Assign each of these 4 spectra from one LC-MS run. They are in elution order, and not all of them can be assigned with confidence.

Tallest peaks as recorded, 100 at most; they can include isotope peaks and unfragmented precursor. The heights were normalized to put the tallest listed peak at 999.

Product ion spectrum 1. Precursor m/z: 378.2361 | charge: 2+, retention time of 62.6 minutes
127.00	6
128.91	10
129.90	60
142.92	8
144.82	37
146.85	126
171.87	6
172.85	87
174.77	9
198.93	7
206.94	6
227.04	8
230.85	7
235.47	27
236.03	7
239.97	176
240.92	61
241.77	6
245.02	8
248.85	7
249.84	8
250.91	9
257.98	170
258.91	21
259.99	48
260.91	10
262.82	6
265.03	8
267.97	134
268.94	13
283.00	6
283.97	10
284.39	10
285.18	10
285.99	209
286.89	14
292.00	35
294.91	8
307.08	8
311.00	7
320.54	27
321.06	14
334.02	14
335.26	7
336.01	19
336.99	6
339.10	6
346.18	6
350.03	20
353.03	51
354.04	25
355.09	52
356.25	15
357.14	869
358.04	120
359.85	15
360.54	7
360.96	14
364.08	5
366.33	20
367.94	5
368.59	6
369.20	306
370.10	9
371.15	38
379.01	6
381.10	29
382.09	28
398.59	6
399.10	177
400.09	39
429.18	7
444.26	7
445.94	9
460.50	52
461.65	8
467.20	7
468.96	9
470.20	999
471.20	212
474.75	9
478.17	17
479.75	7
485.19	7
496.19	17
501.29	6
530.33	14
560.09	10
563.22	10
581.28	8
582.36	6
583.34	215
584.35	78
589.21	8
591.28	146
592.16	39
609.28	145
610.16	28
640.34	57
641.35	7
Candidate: N(deam)GILPIK, probability 0.98
Elemental formula: C35H62N8O10
Assigned peaks: y4 at 470.20 | y3 at 357.14 | p-18^2 at 369.20 | y5 at 583.34 | y4 13C at 471.20 | b3 at 285.99 | b4 at 399.10 | a3 at 257.98 | b6-18 at 591.28 | b6 at 609.28 | b3-18 at 267.97 | y1 at 146.85 | y3 13C at 358.04 | b2 at 172.85 | y5 13C at 584.35 | y1-17 at 129.90 | y6 at 640.34 | y2 at 259.99 | b4 13C at 400.09 | a4 at 371.15 | b4-18 at 381.10 | b6 13C at 610.16 | y6 13C at 641.35

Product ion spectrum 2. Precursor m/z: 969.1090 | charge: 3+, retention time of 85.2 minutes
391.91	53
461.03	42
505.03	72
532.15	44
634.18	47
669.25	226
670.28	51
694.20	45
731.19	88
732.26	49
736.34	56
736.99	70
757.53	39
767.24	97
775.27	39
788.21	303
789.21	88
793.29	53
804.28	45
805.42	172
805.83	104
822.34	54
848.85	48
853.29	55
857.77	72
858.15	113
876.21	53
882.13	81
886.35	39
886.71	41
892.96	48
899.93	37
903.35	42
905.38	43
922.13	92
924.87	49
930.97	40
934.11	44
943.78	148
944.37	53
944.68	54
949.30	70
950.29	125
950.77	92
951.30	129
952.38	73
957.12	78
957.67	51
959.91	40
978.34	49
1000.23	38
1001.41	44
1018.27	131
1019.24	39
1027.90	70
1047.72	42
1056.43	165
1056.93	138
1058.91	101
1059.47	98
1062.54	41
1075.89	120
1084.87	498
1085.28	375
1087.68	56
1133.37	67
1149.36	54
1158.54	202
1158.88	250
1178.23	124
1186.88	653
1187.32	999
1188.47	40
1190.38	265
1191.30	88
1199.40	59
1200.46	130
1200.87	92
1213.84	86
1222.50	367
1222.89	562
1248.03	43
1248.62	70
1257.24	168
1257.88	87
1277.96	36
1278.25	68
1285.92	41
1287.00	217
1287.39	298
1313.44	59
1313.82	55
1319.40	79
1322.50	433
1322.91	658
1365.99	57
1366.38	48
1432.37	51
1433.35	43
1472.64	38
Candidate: LFAEAGFGGVIHTGDLEGDDDGPELGC(cam)R as its M+1 isotope, probability 0.99
Elemental formula: C124H186N34O45S
Assigned peaks: y23^2 at 1187.32 | y26^2 at 1322.91 | y24^2 at 1222.89 | y21^2 at 1084.87 | y7 at 788.21 | y25^2 at 1287.39 | y11 at 1190.38 | y22^2 at 1158.88 | b25^2 at 1257.24 | y20^2 at 1056.43 | b19^2 at 943.78 | y9 at 1018.27 | b24^2 at 1200.46 | y21-18^2 at 1075.89 | b17^2 at 858.15 | b21^2 at 1058.91 | y17^2 at 922.13 | y6 at 731.19 | y11 13C at 1191.30 | y7 13C at 789.21 | y26^3 at 882.13 | y12 at 1319.40 | y4 at 505.03 | b15^2 at 736.99 | b10 at 949.30 | y19^2 at 1027.90 | y10 at 1133.37 | b12 at 1199.40 | b7 at 736.34 | y16^2 at 853.29 | y3 at 391.91 | y13 at 1432.37 | y18^2 at 978.34 | y6 13C at 732.26 | y5 at 634.18 | b5 at 532.15 | y13 13C at 1433.35 | b4 at 461.03 | y8 at 903.35 | b11 at 1062.54 | y9 13C at 1019.24 | b8-18 at 775.27 | b15 at 1472.64

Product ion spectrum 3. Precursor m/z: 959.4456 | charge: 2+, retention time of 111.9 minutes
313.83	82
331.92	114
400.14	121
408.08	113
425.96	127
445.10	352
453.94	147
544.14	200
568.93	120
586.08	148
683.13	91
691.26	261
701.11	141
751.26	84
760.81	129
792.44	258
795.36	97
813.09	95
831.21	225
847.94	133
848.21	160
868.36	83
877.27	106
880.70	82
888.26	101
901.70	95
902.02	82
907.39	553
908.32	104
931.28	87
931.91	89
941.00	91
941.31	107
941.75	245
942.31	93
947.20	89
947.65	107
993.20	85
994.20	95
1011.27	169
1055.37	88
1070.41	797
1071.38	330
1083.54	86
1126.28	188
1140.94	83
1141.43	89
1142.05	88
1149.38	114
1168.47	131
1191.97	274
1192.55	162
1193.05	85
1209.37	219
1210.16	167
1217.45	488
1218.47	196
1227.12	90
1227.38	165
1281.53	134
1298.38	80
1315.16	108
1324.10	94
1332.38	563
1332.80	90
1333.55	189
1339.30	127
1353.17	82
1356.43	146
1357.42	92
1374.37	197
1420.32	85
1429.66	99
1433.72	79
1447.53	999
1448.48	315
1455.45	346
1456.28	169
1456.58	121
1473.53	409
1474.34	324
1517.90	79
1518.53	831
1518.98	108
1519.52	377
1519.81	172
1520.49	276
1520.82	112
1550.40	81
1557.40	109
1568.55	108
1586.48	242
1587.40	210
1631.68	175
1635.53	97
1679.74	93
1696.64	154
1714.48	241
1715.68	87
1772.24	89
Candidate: N(deam)GNLADDFYDTFVIQGK, probability 0.98
Elemental formula: C86H124N20O30
Assigned peaks: y12 at 1447.53 | y13 at 1518.53 | y9 at 1070.41 | y11 at 1332.38 | y8 at 907.39 | y10 at 1217.45 | b13 at 1473.53 | y4 at 445.10 | b13-18 at 1455.45 | y9 13C at 1071.38 | b13 13C at 1474.34 | y12 13C at 1448.48 | y6 at 691.26 | y7 at 792.44 | b14 at 1586.48 | b8-17 at 831.21 | b11-18 at 1209.37 | b14 13C at 1587.40 | y5 at 544.14 | b12 at 1374.37 | y10 13C at 1218.47 | b10 at 1126.28 | y14 at 1631.68 | b9 at 1011.27 | b13-18 13C at 1456.28 | b11 at 1227.38 | b8 at 848.21 | b15-18 at 1696.64 | b6 at 586.08 | b5-17 at 453.94 | b12-18 at 1356.43 | b7 at 701.11 | b4 at 400.14 | y3 at 331.92 | b14-18 at 1568.55 | y8 13C at 908.32 | b9-17 at 994.20 | b12-18 13C at 1357.42 | b7-18 at 683.13 | b9-18 at 993.20 | y16^2 at 902.02

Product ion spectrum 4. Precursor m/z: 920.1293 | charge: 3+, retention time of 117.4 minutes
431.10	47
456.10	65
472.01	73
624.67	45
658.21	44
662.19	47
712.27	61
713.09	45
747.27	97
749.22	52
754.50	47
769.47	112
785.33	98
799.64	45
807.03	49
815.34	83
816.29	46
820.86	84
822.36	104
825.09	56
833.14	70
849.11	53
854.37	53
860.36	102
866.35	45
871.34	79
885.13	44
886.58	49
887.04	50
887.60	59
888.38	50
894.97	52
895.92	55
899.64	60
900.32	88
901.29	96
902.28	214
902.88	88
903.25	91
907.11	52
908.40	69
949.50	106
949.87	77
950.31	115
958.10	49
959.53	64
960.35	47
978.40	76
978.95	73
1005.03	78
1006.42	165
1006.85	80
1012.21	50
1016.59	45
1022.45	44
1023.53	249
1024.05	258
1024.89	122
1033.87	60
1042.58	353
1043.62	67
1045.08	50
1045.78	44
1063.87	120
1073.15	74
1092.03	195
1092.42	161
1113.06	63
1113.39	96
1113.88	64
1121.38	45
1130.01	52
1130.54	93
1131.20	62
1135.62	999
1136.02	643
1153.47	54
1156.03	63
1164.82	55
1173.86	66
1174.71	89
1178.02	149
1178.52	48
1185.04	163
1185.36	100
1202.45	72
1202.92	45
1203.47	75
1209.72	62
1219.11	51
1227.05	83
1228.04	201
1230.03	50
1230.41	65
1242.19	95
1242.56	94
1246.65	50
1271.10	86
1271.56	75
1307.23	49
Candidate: N(deam)QLLQHEVFVESMGGEVLDVEVSAK, probability 0.55; NQLLQHEVFVESMGGEVLDVEVSAK as its M+1 isotope, probability 0.25
A deamidated peptide is hard to tell from a heavier isotope of the unmodified one.
Assigned peaks, assuming the first: y21-18^2 at 1136.02 | b22^2 at 1228.04 | b18^2 at 1006.42 | b21^2 at 1178.02 | b19^2 at 1063.87 | b17^2 at 950.31 | y8 at 860.36 | y7 at 747.27 | b20^2 at 1113.39 | b16^2 at 900.32 | b23^2 at 1271.10 | y9 at 959.53 | b10 at 1209.72 | y9 13C at 960.35

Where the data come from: The material is from Rhizobium cf. leguminosarum. Sample conditions: material: whole cell lysate; treatment: sulfoquinovose. The peptides come from proteins digested with trypsin. Instrument: LTQ Orbitrap Elite; fragmentation: CID. Fragment masses are of low resolution, good to about 0.5 m/z.